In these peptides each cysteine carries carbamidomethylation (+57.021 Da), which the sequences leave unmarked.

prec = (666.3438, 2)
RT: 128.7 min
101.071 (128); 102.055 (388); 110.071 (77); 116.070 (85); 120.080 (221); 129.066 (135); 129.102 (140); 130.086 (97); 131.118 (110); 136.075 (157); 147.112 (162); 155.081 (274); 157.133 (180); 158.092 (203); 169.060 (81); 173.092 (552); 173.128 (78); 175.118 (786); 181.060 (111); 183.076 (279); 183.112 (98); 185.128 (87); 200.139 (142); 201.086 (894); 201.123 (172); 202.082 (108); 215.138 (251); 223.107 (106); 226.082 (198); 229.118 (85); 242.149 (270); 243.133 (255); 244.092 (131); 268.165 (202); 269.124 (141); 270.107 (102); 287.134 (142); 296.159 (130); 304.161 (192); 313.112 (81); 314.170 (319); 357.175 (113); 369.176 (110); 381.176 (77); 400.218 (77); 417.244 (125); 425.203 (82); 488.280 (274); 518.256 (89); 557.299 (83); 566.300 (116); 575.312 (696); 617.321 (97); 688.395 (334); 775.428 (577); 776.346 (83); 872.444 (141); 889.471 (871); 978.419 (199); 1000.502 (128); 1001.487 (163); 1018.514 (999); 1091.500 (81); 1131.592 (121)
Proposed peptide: EAIENSLSALER
Probability correct: 99%
PTMs: none
Calculated monoisotopic mass: 1330.6729 Da
Cleavages seen: 10 of 11
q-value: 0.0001
Stretches of unproven order: E1-A2
Peak assignments:
a1: 102.055
int. AI-CO: 157.133
y1-NH3: 158.092
a2: 173.092
int. SL-CO: 173.128
y1: 175.118
b2-H2O: 183.076
int. SL-H2O: 183.112
int. AI: 185.128
b2: 201.086
int. SL: 201.123
int. NS: 202.082
int. IE-CO: 215.138
int. EN-H2O: 226.082
int. IE: 243.133
int. EN: 244.092
y2-NH3: 287.134
b3-H2O: 296.159
y2: 304.161
b3: 314.170
int. IEN: 357.175
y3-NH3: 400.218
y3: 417.244
b4-H2O: 425.203
y4: 488.280
y5-H2O: 557.299
y10 2+: 566.300
y5: 575.312
y6: 688.395
y7: 775.428
y8-NH3: 872.444
y8: 889.471
y9-H2O: 1000.502
y9-NH3: 1001.487
y9: 1018.514
y10: 1131.592

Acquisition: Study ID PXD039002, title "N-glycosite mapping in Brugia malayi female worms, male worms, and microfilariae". The sample comes from Brugia malayi. Sample details: material: whole worms; time: adult male; treatment: PNGase F deglycosylation in 18O water; extract: total tryptic peptides (no enrichment). The protease here was trypsin. The measurements were made on Q Exactive.